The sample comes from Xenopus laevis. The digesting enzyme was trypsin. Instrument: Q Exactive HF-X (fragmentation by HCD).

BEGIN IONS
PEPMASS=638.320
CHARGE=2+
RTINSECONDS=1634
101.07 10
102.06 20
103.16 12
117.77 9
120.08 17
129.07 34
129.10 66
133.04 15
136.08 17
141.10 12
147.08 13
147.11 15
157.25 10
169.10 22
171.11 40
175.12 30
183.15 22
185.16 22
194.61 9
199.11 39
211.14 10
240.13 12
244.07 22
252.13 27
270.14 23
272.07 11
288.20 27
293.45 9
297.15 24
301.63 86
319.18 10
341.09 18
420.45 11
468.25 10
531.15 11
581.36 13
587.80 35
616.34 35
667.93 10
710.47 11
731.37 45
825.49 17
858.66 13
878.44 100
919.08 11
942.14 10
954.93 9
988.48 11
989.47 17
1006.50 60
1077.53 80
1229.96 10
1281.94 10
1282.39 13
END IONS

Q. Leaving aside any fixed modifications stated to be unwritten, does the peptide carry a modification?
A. None.

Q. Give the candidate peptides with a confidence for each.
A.
* TPAQFDAQELR - 0.99

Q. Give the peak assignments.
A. 101.07 is imm Q | 102.06 is imm E | 120.08 is imm F | 141.10 is int(PA-CO) | 169.10 is int(PA) | 171.11 is a2 | 175.12 is y1 | 199.11 is b2 | 252.13 is b3-H2O | 270.14 is b3 | 288.20 is y2 | 297.15 is int(PAQ) | 587.80 is y10^2+ | 616.34 is y5 | 731.37 is y6 | 878.44 is y7 | 988.48 is y8-H2O | 989.47 is y8-NH3 | 1006.50 is y8 | 1077.53 is y9

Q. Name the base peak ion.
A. What appears at m/z 878.44 is y7, namely the last 7 residues (FDAQELR), charge 1+.

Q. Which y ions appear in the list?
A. y1, y2, y5, y6, y7, y8, y9 and y10.

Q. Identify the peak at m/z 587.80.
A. Ion y10^2+ is the peak at m/z 587.80: the last 10 residues (PAQFDAQELR), charge 2+.